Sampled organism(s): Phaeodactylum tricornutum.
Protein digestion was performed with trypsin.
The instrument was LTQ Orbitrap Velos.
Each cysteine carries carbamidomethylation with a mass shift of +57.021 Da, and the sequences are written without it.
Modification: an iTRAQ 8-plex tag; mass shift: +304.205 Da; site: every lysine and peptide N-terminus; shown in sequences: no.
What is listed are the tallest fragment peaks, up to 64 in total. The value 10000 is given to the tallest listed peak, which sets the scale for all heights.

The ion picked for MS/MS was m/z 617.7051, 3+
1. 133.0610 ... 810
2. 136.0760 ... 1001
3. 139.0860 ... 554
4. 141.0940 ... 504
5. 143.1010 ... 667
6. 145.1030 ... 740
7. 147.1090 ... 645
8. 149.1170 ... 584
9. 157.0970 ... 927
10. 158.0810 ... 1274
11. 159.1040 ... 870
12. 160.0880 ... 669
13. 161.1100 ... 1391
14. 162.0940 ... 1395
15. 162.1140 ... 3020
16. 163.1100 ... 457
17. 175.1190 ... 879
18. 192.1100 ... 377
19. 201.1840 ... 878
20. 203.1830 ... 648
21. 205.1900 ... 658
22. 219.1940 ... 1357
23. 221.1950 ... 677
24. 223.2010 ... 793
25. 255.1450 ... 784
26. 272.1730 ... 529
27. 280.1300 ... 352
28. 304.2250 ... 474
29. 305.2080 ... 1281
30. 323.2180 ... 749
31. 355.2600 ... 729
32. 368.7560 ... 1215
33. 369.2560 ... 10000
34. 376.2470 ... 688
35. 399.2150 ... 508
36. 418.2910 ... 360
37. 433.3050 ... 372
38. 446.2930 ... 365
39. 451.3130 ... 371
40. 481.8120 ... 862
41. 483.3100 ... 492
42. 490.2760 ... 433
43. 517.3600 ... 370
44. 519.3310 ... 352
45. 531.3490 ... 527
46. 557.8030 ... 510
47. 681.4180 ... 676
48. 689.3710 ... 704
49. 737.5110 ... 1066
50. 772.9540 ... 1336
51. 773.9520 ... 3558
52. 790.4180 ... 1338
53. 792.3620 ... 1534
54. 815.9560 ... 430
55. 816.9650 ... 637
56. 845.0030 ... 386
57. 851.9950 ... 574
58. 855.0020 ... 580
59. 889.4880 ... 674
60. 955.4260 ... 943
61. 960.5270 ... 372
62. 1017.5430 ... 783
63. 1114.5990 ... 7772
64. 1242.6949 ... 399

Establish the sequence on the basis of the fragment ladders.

The neutral mass is 1850.093 Da for the 3+ precursor at m/z 617.7051.

Here is the y series, read from the C-terminus and starting from water plus a proton (19.018):
y1 175.1190: +156.1012 = R
y2 272.1730: +97.0540 = P
y4 490.2760: +218.1030 = a gap consistent with A + F
y6 689.3710: +199.0950 = a gap consistent with A + Q
y7 790.4180: +101.0470 = T
y8 889.4880: +99.0700 = V
y9 960.5270: +71.0390 = A
y10 1017.5430: +57.0160 = G
y11 1114.5990: +97.0560 = P
Intact peptide (MH+) less the final y ion: 736.50 = K(+304.21) with the terminal +304.21

Sequence with mass gaps: KPGAVT{199.0950}{218.1030}PR.

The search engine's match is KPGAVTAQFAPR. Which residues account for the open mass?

- AQ: calculated 199.096, observed 199.0950
- FA: calculated 218.106, observed 218.1030
Calculated mass 1850.099 Da; observed 1850.093 Da.

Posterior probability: 99%
Annotation: 175.1190 is y1, 255.1450 is y2-NH3, 272.1730 is y2, 369.2560 is b1++, 446.2930 is b3++, 481.8120 is b4++, 490.2760 is y4, 531.3490 is b5++, 557.8030 is y11++, 681.4180 is b8++, 689.3710 is y6, 737.5110 is b1, 790.4180 is y7, 889.4880 is y8, 960.5270 is y9, 1017.5430 is y10, 1114.5990 is y11